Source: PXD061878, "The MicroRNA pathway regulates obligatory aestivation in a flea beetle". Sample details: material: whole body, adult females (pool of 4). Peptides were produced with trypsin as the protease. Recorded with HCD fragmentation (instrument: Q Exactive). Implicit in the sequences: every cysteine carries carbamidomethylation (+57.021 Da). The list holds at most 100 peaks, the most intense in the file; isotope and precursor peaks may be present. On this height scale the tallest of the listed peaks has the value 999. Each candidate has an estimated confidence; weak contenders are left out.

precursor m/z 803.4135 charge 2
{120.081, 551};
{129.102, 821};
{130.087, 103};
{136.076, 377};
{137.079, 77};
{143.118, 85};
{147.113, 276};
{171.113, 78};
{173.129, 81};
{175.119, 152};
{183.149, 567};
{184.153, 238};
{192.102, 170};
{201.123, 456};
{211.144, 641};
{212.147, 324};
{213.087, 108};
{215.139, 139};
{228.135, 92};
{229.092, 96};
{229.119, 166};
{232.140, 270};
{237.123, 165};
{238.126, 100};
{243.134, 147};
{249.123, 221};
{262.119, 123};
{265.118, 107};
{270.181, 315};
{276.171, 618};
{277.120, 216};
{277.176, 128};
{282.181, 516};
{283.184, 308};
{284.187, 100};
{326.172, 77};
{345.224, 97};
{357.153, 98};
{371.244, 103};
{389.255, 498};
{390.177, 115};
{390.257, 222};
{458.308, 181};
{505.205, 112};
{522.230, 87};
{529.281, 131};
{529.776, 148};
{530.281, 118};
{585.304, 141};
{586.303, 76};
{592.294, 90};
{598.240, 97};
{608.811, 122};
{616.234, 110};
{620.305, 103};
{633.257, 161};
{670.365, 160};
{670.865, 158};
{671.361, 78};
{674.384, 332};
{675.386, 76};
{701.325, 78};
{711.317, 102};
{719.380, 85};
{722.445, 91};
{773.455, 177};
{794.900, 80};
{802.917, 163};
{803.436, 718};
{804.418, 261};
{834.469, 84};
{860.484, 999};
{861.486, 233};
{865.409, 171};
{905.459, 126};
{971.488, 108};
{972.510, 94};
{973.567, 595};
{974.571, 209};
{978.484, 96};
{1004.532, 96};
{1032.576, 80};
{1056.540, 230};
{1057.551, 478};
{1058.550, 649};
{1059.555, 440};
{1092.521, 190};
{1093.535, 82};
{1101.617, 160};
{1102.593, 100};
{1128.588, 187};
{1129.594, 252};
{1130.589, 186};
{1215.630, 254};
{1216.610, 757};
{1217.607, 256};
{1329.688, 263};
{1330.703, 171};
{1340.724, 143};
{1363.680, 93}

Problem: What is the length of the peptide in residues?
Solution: Residue count: 14.

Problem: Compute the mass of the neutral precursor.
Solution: Neutral mass: 1604.812 Da; formula: (m/z − 1.00728) × 2.

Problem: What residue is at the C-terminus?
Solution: R (arginine).

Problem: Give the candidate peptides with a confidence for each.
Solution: FENNQISVTDLIGR (99%)

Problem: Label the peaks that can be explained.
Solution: 860.484 -> y8; 973.567 -> y9; 120.081 -> immonium F; 674.384 -> y6; 232.140 -> y2; 861.486 -> y8 13C; 249.123 -> a2; 277.120 -> b2; 974.571 -> y9 13C; 458.308 -> y4; 773.455 -> y7; 633.257 -> b5; 1101.617 -> y10; 175.119 -> y1; 505.205 -> b4; 616.234 -> b5-NH3; 357.153 -> int NNQ; 345.224 -> y3; 794.900 -> prec-NH3++; 675.386 -> y6 13C

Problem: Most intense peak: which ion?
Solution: m/z 860.484: y8, the last 8 residues (SVTDLIGR), charge 1+.